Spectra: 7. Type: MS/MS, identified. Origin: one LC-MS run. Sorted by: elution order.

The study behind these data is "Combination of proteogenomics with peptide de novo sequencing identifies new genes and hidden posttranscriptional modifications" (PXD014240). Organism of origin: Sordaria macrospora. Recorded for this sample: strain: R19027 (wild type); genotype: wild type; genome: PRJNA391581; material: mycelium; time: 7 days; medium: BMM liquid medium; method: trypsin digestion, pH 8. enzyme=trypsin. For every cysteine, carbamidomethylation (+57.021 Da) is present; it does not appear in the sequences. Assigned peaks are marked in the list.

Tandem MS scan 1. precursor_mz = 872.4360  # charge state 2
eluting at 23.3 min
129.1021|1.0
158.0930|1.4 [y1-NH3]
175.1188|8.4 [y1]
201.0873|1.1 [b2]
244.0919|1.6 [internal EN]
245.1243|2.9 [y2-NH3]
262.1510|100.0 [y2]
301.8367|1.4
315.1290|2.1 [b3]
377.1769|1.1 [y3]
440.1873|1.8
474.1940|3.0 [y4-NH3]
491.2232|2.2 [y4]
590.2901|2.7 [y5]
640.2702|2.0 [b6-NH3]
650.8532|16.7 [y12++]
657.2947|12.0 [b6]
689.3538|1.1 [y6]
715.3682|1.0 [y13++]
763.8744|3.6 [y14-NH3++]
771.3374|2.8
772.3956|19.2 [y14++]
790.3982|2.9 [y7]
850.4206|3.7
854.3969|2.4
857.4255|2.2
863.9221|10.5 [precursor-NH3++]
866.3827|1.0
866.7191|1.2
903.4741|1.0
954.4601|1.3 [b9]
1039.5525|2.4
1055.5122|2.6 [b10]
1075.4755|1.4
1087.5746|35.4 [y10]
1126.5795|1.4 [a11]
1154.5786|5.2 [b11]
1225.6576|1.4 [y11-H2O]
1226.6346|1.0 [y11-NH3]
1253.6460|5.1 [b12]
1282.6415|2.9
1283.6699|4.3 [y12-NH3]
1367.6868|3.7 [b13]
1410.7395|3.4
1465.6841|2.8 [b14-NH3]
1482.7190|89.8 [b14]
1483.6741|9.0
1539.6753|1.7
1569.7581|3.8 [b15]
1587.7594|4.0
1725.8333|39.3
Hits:
- AENEGRPSLTVVNDSR - 99%
Elemental formula: C70H118N24O28; Precursor error: +1.6 ppm; Residues the ladder does not order: A1-E2, G5-R6, P7-L9

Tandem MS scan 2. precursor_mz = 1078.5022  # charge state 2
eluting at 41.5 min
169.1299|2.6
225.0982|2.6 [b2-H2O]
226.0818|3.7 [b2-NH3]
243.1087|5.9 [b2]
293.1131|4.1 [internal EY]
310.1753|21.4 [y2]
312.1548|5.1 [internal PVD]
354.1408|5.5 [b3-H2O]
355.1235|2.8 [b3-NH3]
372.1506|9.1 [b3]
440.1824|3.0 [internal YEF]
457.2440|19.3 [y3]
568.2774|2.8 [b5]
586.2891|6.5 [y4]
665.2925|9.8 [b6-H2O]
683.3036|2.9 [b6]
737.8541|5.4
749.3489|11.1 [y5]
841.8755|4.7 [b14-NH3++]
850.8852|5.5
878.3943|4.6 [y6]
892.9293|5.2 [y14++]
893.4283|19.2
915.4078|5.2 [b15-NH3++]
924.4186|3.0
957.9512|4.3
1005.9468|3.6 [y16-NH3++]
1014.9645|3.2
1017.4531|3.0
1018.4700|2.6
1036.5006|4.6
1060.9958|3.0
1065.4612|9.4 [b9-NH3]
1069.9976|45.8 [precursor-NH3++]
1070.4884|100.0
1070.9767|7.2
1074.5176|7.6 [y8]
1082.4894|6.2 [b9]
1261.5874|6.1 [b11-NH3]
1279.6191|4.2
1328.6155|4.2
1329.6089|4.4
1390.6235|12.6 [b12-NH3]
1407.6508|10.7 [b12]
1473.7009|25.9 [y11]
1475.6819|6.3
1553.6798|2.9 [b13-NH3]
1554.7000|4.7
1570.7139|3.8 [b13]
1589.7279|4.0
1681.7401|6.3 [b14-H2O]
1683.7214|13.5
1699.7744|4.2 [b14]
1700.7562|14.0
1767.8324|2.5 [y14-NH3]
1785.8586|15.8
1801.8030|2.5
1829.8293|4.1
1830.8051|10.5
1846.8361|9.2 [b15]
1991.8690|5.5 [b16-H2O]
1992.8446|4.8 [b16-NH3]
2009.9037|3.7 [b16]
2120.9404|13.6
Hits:
- QNEPVDNREPVEYEFYK - 99%
Elemental formula: C96H138N24O33; Precursor error: +1.9 ppm; Residues the ladder does not order: Q1-N2, P4-V5, N7-E9, P10-V11

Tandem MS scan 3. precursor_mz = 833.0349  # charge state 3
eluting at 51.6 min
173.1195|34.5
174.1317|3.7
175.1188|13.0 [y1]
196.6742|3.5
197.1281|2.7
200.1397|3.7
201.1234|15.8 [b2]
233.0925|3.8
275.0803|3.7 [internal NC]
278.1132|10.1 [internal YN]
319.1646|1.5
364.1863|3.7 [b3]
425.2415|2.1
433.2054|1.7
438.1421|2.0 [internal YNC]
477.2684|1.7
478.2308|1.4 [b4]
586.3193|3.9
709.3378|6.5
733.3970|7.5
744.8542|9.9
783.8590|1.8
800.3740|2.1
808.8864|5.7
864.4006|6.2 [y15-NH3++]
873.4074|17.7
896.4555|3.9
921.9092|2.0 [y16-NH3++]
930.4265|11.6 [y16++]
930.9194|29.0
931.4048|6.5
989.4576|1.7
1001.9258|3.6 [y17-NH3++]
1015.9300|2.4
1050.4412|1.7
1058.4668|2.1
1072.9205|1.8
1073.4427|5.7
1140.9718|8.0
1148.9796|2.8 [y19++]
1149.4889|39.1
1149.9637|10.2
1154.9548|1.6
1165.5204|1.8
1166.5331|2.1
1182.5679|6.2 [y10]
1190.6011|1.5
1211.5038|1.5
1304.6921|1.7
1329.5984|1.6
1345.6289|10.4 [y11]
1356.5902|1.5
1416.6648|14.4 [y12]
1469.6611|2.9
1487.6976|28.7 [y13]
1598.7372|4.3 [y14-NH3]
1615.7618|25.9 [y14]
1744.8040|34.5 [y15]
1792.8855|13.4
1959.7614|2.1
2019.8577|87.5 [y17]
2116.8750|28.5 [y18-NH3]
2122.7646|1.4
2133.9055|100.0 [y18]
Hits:
- SLYNCDEQAAYSACSLAFRDR - 99%
Elemental formula: C104H157N31O37S2; Precursor error: +1.2 ppm; Residues the ladder does not order: S1-L2, S12-D20

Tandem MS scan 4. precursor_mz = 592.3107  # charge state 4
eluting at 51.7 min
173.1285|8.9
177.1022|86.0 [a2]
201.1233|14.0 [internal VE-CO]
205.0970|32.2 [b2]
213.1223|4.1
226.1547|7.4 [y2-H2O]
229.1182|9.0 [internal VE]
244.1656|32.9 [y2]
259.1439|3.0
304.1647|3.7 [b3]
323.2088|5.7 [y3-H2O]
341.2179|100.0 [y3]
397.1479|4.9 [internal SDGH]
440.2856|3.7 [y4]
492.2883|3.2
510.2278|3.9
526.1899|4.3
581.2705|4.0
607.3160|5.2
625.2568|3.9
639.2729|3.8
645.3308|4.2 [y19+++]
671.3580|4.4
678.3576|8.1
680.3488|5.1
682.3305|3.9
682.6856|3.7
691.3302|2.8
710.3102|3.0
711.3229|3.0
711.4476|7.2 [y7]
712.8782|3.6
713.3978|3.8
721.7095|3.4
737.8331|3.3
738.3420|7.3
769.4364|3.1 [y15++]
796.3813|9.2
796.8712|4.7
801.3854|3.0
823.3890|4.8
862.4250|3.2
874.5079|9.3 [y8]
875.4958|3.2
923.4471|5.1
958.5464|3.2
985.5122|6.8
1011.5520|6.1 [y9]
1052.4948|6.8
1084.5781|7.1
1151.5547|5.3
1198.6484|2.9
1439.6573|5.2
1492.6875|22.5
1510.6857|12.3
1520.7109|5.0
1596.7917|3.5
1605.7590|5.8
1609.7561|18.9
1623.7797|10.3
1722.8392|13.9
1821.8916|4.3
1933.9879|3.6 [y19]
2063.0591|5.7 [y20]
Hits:
- GFVESDGHIAITGAHYSAIVPPK - 90%
Elemental formula: C108H164N28O32; Precursor error: +3.0 ppm; Residues the ladder does not order: G1-F2, S5-H8, I9-A14, S17-I19, P22-K23

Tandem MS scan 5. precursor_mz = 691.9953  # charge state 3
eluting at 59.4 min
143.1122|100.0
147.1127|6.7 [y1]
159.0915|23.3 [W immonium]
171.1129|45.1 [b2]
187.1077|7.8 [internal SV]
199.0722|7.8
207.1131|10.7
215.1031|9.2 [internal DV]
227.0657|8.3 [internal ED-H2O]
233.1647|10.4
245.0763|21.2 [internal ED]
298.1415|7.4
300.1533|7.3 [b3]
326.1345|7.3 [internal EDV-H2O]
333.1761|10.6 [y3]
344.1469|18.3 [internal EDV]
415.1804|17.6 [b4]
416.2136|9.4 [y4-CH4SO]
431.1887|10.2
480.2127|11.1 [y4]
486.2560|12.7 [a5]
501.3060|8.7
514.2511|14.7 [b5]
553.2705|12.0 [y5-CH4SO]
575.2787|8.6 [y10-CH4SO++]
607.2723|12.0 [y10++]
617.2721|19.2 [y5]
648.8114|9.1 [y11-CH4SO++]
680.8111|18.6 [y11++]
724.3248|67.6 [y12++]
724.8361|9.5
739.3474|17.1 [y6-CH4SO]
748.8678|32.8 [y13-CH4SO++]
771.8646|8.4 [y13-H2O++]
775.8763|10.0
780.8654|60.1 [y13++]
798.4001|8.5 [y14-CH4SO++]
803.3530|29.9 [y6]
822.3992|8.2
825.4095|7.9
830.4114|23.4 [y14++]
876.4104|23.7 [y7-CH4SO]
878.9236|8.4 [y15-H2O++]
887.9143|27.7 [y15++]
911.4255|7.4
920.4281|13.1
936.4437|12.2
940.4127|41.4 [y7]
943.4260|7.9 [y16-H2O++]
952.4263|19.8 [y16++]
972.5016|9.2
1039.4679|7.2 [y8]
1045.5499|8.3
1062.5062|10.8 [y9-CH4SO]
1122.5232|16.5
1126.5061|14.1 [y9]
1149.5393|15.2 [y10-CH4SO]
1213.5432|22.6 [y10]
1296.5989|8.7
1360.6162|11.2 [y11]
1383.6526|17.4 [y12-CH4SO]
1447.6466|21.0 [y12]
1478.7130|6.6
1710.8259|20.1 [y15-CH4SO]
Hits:
- GLEDVISFSSVHWHM[+15.9949]GEK - 99%
Elemental formula: C92H136N24O29S; Precursor error: +0.7 ppm; Residues the ladder does not order: G1-L2, G16-E17

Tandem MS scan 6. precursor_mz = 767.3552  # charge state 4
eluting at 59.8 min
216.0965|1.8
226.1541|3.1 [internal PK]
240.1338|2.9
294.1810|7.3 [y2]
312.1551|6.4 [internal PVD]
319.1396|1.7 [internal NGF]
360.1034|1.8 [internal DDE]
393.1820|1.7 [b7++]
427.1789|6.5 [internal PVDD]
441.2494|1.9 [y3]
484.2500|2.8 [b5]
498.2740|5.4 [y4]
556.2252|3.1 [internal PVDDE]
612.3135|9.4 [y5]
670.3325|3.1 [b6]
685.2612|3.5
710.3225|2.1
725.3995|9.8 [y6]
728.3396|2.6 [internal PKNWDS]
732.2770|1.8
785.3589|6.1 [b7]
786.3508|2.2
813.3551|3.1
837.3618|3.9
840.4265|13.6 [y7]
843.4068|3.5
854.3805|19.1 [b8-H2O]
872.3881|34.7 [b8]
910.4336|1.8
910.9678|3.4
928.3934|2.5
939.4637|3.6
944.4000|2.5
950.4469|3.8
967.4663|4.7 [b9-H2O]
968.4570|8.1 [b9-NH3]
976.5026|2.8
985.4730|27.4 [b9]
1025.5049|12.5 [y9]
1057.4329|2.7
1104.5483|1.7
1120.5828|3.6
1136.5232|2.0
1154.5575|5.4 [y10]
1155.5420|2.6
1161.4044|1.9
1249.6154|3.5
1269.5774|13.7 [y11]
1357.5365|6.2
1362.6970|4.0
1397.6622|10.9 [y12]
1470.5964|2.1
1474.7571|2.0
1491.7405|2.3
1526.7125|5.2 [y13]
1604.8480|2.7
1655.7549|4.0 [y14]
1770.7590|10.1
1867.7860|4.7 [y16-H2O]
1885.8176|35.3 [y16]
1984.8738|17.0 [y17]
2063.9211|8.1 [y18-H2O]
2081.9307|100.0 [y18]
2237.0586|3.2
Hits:
- SGPKNWDSLPVDDEEKDEGQDINGFFK - 99%
Elemental formula: C134H196N34O49; Precursor error: +0.9 ppm; Residues the ladder does not order: S1-N5, G19-Q20, F26-K27

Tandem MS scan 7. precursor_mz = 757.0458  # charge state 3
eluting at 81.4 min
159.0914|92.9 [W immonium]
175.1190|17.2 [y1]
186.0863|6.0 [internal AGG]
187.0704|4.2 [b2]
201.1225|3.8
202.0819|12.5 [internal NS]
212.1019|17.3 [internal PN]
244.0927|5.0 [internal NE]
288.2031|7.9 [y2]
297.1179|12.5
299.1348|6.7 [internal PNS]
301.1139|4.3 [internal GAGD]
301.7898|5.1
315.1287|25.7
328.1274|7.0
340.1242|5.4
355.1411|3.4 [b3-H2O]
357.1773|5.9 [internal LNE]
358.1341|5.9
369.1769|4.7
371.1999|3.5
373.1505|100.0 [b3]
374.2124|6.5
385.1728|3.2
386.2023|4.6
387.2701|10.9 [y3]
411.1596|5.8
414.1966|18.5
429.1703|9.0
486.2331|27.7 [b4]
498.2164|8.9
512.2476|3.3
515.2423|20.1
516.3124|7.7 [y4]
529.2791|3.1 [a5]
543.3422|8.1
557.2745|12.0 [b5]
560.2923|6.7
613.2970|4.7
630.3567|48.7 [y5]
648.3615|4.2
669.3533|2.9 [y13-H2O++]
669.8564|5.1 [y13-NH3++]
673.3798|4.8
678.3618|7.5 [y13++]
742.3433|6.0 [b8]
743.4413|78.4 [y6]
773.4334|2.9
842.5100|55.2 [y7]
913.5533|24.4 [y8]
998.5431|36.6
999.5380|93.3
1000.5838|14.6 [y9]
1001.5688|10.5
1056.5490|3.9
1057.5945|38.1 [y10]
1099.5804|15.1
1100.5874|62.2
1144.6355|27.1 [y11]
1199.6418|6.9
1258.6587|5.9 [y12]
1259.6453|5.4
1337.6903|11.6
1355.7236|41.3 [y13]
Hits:
- DAWIAGGAGDPNSGSAVLNEVIR - 99%
Elemental formula: C97H153N29O34; Precursor error: +0.9 ppm; Residues the ladder does not order: D1-A2, G6-A8, G9-D10